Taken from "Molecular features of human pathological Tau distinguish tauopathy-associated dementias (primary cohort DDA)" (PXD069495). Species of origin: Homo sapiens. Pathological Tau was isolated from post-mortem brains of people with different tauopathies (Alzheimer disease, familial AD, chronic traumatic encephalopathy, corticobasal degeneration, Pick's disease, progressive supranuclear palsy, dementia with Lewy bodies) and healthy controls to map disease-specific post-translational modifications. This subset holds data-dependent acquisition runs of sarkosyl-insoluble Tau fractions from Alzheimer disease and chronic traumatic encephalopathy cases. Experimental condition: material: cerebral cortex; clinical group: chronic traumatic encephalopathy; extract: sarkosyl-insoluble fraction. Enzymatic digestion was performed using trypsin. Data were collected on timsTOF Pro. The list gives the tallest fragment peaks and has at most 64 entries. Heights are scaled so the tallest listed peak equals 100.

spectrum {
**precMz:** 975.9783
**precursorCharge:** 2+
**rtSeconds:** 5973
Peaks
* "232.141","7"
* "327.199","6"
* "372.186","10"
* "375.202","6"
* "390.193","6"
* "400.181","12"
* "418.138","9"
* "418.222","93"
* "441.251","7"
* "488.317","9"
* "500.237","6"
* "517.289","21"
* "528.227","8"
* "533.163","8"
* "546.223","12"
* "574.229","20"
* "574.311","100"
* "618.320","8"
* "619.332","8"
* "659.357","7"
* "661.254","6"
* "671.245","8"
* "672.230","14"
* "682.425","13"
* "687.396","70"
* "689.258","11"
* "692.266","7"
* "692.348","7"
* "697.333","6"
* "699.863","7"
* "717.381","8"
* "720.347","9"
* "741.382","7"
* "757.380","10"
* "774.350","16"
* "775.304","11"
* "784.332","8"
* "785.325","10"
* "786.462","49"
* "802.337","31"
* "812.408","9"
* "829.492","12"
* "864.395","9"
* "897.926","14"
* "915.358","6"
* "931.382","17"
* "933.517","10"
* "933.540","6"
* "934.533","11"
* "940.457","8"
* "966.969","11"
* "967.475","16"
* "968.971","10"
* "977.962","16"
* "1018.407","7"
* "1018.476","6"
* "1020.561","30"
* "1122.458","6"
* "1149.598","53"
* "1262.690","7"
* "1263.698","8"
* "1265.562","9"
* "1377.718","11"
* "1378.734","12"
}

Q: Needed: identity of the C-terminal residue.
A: Arginine (R).

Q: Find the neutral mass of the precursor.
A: In daltons, 1949.942, from (m/z − 1.00728) × 2.

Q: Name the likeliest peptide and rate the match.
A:
1. GVNEC[Propionamide]DIESFVLGVWGR (high)

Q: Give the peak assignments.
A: 232.141 y2; 372.186 a4; 400.181 b4; 418.138 internal-NEC[Propionamide]; 418.222 y3; 517.289 y4; 533.163 internal-NEC[Propionamide]D; 574.229 b5; 574.311 y5; 671.245 b6-H2O; 672.230 b6-NH3; 687.396 y6; 689.258 b6; 774.350 a7; 784.332 b7-H2O; 785.325 b7-NH3; 786.462 y7; 802.337 b7; 897.926 y15++; 931.382 b8; 933.540 y8; 966.969 parent-H2O++; 967.475 parent-NH3++; 1018.407 b9; 1020.561 y9; 1149.598 y10; 1262.690 y11; 1263.698 y11 iso1; 1377.718 y12

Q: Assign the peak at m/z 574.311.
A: Peak m/z 574.311 -> y5: the last 5 residues (GVWGR), charge 1+.

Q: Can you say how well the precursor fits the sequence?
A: The theoretical m/z is 975.9726, which gives an error of +5.9 ppm.

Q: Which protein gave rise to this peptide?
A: Tubulointerstitial nephritis antigen-like (TINAGL1, Q9GZM7), residues 442 to 458.

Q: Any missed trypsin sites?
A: Zero.